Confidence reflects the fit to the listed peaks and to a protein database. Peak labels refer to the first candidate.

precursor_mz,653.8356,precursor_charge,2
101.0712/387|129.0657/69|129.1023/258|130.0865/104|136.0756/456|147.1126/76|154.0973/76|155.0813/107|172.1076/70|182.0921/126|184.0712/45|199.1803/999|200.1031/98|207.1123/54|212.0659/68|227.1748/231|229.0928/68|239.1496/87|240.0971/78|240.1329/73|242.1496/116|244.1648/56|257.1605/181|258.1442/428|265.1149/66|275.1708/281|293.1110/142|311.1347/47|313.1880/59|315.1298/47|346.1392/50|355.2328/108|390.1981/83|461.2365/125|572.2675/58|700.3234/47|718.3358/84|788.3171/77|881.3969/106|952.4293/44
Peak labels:
101.0712 → imm Q
129.1023 → y1-H2O+
130.0865 → y1-NH3+
136.0756 → imm Y
147.1126 → y1+
172.1076 → internal QA-CO
199.1803 → a2+
200.1031 → internal QA
227.1748 → b2+
242.1496 → internal IQ
257.1605 → y2-H2O+
258.1442 → y2-NH3+
275.1708 → y2+
293.1110 → internal YE
313.1880 → internal IQA
315.1298 → internal QAD
355.2328 → b3+
390.1981 → y3+
461.2365 → y4+
572.2675 → y5-NH3+
700.3234 → y6-H2O+
718.3358 → y6+
881.3969 → y7+
952.4293 → y8+
Ranked matches: {"IIQAYEQADQK": 0.99}
Molecular formula: C57H91N15O20
Error: +0.1 ppm
Share of listed intensity explained: 80%
Bond coverage: 8 of 10
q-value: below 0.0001
Protein match: PhoH-like protein (BG04_1545, A0A0B6AUK2)
Protein positions: 311-321
Residues whose order the peaks leave open: E6-Q7

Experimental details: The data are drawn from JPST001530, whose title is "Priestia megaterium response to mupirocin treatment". The biological material was derived from Priestia megaterium NBRC 15308 = ATCC 14581. Sample conditions: strain: NBRC 15308 (ATCC 14581). Proteolysis: trypsin. The data come from Q Exactive.